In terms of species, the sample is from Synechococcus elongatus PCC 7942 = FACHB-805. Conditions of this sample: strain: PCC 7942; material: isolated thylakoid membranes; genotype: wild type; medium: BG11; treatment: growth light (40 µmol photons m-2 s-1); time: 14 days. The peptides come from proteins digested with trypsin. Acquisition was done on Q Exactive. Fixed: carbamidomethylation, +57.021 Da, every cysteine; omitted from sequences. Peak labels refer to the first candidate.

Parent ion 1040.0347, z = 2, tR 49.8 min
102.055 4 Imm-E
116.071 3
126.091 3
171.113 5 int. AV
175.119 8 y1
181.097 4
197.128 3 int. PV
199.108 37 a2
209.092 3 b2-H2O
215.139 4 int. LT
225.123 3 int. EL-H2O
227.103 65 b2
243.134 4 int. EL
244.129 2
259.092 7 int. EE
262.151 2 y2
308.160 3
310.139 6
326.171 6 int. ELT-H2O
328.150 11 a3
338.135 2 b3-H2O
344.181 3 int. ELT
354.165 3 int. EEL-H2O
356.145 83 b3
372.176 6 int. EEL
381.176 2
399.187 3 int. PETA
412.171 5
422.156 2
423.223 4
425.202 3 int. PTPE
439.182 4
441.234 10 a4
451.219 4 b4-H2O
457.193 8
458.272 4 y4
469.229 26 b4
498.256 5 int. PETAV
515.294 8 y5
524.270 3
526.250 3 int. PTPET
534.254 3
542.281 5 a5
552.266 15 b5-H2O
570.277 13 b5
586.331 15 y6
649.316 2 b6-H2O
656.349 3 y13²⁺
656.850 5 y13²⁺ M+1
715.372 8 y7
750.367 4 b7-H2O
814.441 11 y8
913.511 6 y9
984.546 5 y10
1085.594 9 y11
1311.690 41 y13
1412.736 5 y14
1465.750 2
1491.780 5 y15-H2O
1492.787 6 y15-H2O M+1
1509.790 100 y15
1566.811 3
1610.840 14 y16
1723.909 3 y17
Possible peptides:
  PEELTPTPETAVVEAGPVSR: 99%
Molecular formula: C90H147N23O33
Theoretical neutral mass: 2078.0532 Da
Intensity explained: 91%
Bonds covered: 16 of 19
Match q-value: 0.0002
Residues whose order the peaks leave open: P1-E2, P8-E9, P17-V18